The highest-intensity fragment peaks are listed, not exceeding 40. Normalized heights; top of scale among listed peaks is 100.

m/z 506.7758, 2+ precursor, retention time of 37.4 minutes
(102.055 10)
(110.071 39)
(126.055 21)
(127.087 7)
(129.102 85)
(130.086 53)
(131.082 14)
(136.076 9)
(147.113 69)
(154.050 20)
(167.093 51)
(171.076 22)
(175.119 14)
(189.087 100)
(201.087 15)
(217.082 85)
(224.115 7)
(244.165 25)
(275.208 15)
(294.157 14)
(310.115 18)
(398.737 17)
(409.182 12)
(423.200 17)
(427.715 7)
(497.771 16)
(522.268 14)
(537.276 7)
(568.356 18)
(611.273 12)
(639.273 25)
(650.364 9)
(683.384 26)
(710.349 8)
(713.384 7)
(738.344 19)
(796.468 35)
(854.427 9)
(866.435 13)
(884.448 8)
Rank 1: SEIDH[Carbamidomethyl]VKK (fairly confident, 90%)
Explained intensity: 74%; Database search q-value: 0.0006; Measured neutral mass: 1011.537 Da
Fragment matches: 189.087: a2, 217.082: b2, 129.102: y1-H2O, 147.113: y1, 130.086: y1-NH3, 110.071: imm H, 796.468: y6, 683.384: y5, 639.273: b5, 738.344: b6, 568.356: y4, 310.115: DH[Carbamidomethyl] internal, 398.737: y6²⁺, 423.200: IDH[Carbamidomethyl] internal, 497.771: parent-H2O²⁺, 275.208: y2, 522.268: IDH[Carbamidomethyl]V internal, 294.157: H[Carbamidomethyl]V internal, 866.435: b7, 409.182: DH[Carbamidomethyl]V internal, 102.055: imm E, 710.349: a6, 537.276: DH[Carbamidomethyl]VK internal

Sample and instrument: Species sampled: Homo sapiens. The sample: material: skin stratum corneum (tape strip); clinical group: actinic keratosis lesion. Proteins were digested with trypsin. Acquired on Q Exactive with HCD.